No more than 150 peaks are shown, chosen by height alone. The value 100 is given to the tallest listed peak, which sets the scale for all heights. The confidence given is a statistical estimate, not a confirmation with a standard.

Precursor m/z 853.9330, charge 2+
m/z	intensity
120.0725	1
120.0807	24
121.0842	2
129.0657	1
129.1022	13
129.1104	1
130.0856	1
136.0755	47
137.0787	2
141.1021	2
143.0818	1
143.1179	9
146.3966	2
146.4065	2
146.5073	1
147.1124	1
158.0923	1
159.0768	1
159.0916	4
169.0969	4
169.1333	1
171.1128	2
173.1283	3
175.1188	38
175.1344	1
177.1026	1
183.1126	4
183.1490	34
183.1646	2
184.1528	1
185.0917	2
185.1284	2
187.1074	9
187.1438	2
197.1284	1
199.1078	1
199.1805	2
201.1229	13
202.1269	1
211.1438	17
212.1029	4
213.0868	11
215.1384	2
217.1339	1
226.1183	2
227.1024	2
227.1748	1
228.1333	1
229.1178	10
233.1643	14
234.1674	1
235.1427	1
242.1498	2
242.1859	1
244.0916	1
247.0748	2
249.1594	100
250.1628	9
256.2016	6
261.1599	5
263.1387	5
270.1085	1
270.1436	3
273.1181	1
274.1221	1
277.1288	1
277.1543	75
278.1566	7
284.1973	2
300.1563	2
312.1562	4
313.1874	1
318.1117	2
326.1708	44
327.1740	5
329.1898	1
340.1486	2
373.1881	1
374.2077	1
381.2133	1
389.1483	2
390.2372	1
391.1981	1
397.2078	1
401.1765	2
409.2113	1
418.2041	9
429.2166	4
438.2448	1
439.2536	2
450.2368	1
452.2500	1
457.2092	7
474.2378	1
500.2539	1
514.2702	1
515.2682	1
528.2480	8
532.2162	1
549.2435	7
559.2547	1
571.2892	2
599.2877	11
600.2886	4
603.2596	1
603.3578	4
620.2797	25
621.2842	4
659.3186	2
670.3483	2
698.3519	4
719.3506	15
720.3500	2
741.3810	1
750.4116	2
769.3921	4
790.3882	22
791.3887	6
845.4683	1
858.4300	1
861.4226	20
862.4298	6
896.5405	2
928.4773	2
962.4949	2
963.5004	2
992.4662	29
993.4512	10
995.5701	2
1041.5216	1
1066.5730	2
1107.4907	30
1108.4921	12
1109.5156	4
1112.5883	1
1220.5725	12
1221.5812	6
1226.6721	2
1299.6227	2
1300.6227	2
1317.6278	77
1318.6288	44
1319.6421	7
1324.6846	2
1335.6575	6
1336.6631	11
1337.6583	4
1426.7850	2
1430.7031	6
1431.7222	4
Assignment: IYIPLDMAAVAMGADR
ID confidence: possible
Not ruled out: LYIPLDMAAVAMGADR - possible
These differ only by I and L, which have the same mass.
Ion assignments for the leading candidate: 129.0657 = int GA, 136.0755 = Imm-Y, 137.0787 = Imm-Y isotope, 143.0818 = int AA, 143.1179 = int AV-CO, 158.0923 = y1-NH3+, 171.1128 = int AV, 175.1188 = y1+, 183.1490 = int IP-CO, 184.1528 = int IP-CO isotope, 201.1229 = int LD-CO, 202.1269 = int LD-CO isotope, 211.1438 = int IP, 229.1178 = int LD, 242.1498 = int AAV, 244.0916 = int GAD, 247.0748 = int DM, 249.1594 = a2+, 250.1628 = a2+ isotope, 273.1181 = y2-NH3+, 274.1221 = int MAA, 277.1543 = b2+, 278.1566 = b2+ isotope, 313.1874 = int AAVA, 318.1117 = int DMA, 326.1708 = int PLD, 327.1740 = int PLD isotope, 373.1881 = int MAAV, 374.2077 = int YIP, 389.1483 = int DMAA, 390.2372 = b3+, 401.1765 = y4-NH3+, 418.2041 = y4+, 439.2536 = int IPLD, 457.2092 = int PLDM, 528.2480 = int PLDMA, 532.2162 = y5-NH3+, 549.2435 = y5+, 599.2877 = int PLDMAA, 600.2886 = int PLDMAA isotope, 603.2596 = y6-NH3+, 620.2797 = y6+, 621.2842 = y6+ isotope, 659.3186 = y13++, 719.3506 = y7+, 720.3500 = y7+ isotope, 790.3882 = y8+, 791.3887 = y8+ isotope, 861.4226 = y9+, 862.4298 = y9+ isotope, 992.4662 = y10+, 1107.4907 = y11+, 1108.4921 = y11+ isotope, 1220.5725 = y12+, 1221.5812 = y12+ isotope, 1299.6227 = y13-H2O+, 1300.6227 = y13-H2O+ isotope, 1317.6278 = y13+, 1318.6288 = y13+ isotope, 1319.6421 = y13+ 2nd isotope, 1430.7031 = y14+

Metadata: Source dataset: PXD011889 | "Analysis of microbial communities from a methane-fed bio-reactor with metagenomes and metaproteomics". Conditions of this sample: organism: bioreactor microbial community (Methylocystis, Pseudoxanthomonas, Meiothermus); treatment: methane with selenate as electron acceptor. The protein sample was treated with trypsin for digestion. Instrument: Q Exactive Plus, HCD.